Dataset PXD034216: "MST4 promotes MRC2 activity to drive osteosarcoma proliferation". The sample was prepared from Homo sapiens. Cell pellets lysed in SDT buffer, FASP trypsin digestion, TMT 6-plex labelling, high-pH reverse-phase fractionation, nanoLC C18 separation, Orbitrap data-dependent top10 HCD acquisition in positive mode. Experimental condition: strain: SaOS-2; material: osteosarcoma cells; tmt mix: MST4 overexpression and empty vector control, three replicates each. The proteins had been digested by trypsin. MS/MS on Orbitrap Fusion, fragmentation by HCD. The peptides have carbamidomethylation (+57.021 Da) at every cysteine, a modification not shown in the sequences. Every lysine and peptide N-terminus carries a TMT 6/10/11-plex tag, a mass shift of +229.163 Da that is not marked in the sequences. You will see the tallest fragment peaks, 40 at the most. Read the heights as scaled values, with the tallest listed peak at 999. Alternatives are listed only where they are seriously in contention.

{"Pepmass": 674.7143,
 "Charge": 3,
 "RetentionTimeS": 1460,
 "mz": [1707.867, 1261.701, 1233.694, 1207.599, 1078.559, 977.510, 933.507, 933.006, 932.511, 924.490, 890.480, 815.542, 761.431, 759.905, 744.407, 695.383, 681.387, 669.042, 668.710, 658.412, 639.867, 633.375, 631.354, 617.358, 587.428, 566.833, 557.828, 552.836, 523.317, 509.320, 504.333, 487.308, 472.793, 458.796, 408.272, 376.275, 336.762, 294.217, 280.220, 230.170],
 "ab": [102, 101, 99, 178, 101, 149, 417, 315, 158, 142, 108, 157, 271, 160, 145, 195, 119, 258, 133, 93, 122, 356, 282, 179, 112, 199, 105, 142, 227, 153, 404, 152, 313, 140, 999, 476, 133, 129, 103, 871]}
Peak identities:
376.275  y1
504.333  y2
633.375  y3
761.431  y4
890.480  y5
977.510  y6
1078.559  y7
1207.599  y8
587.428  b1
294.217  b1^2
815.542  b3
408.272  b3^2
472.793  b4^2
523.317  b5^2
566.833  b6^2
1261.701  b7
631.354  b7^2
695.383  b8^2
759.905  b9^2
487.308  y2-NH3
744.407  y4-NH3
557.828  b6-H2O^2
668.710  precursor-H2O^3
669.042  precursor-NH3^3
230.170  tag ion
Best hit: KIDETSEQEQK
Reliability: 99%
Molecular formula: C78[13C]12H151N18[15N]3O30
Mass error: -1.9 ppm
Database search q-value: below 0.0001
Protein: 52 kDa repressor of the inhibitor of the protein kinase (THAP12, O43422)
Protein's organism: Homo sapiens